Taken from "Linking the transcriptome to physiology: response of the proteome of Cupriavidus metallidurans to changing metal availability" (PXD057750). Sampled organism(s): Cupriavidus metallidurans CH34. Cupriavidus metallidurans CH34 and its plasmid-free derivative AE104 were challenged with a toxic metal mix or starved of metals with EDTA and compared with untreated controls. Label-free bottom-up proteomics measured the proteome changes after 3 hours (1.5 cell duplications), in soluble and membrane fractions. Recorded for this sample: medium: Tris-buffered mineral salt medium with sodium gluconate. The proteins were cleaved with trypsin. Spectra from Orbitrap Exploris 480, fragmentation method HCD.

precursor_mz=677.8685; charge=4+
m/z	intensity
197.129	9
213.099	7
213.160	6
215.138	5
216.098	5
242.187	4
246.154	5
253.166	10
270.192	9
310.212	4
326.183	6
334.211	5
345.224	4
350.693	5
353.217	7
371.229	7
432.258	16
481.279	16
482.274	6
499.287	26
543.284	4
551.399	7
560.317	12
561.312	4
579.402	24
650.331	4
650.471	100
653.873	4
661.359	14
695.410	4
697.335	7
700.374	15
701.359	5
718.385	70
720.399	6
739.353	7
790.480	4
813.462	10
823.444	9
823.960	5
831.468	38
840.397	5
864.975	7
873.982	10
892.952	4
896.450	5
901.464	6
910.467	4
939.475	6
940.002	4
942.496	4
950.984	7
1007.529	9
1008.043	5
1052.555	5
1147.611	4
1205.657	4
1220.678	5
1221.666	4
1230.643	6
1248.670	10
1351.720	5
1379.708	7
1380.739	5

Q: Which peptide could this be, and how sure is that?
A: ELKQPVLVENRPGANTMIGTQSVAR
Certainty: 99%

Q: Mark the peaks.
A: 246.154 [y2 +AR], 345.224 [y3 +V], 432.258 [y4 +S], 560.317 [y5 +Q], 661.359 [y6 +T], 718.385 [y7 +G], 831.468 [y8 +I], 901.464 [y17(2+)], 950.984 [y18(2+) +V], 1007.529 [y19(2+) +L], 371.229 [b3 +ELK], 499.287 [b4 +Q], 695.410 [b6 +PV], 653.873 [b11(2+)], 823.444 [b15(2+)], 873.982 [b16(2+) +T], 543.284 [y5-NH3], 700.374 [y7-H2O], 701.359 [y7-NH3], 350.693 [y7-H2O(2+)], 813.462 [y8-H2O], 1230.643 [y12-H2O], 892.952 [y17-NH3(2+)], 353.217 [b3-H2O], 481.279 [b4-H2O], 790.480 [b7-H2O], 864.975 [b16-H2O(2+)], 215.138 [a2], 197.129 [int PV], 213.160 [int VL], 216.098 [int NT], 242.187 [int LK], 310.212 [int PVL]

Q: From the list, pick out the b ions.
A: b3, b4, b6, b11, b15 and b16.

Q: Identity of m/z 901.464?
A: The ion y17(2+) accounts for m/z 901.464: the last 17 residues (ENRPGANTMIGTQSVAR), charge 2+.

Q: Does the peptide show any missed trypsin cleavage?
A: Uncut after K3; total 1.